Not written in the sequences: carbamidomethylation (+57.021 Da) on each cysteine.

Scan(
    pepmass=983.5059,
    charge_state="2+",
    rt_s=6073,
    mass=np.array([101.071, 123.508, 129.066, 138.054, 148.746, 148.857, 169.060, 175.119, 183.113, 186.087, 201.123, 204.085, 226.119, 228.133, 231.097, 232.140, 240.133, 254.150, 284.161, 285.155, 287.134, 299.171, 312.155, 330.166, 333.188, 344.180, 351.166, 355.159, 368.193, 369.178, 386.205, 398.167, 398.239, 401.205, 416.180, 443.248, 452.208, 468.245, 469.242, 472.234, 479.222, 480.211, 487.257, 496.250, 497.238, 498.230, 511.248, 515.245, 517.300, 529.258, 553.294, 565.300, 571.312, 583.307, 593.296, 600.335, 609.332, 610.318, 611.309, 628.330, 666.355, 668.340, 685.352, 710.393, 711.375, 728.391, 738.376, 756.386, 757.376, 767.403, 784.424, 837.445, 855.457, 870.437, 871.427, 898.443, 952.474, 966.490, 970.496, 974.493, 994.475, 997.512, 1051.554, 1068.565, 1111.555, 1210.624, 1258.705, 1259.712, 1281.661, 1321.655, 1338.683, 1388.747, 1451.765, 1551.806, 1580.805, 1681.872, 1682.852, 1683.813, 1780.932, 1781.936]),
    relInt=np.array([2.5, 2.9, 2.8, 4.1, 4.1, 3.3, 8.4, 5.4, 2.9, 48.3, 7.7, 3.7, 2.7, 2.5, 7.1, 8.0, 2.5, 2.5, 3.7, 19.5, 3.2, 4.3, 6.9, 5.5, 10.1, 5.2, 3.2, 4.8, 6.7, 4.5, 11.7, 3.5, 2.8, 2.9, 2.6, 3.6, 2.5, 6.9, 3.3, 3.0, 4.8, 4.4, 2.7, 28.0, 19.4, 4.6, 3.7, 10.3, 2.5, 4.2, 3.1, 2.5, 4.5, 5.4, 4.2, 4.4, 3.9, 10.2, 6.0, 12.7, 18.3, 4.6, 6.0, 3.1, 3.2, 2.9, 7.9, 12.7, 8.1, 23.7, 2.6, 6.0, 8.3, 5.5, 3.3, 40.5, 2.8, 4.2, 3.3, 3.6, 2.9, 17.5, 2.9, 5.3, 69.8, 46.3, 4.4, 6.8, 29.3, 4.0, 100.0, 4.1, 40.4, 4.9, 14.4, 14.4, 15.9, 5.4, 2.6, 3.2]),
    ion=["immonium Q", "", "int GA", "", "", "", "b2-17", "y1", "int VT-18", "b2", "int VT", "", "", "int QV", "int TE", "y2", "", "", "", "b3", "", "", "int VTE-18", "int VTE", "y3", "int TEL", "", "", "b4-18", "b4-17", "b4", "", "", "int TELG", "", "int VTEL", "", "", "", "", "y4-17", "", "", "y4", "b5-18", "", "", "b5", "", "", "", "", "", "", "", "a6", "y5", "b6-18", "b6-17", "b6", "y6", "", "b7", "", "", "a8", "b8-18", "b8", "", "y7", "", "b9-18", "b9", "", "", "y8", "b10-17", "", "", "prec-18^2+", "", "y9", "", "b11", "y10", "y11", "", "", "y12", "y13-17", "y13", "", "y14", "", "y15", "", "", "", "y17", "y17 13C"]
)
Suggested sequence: GQVTELGAVNVMTGIYTGR 99%
Molecular formula: C84H140N24O28S | Calculated monoisotopic mass: 1964.9990 Da | Precursor mass error: -0.9 ppm | Cleavages seen: 17 of 18 | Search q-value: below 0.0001 | Neutral mass: 1964.997 Da

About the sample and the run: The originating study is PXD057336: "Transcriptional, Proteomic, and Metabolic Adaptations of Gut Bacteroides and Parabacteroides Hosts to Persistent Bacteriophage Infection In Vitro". The enzyme used for digestion was trypsin. Note that the data were acquired on Orbitrap Exploris 480 with HCD fragmentation.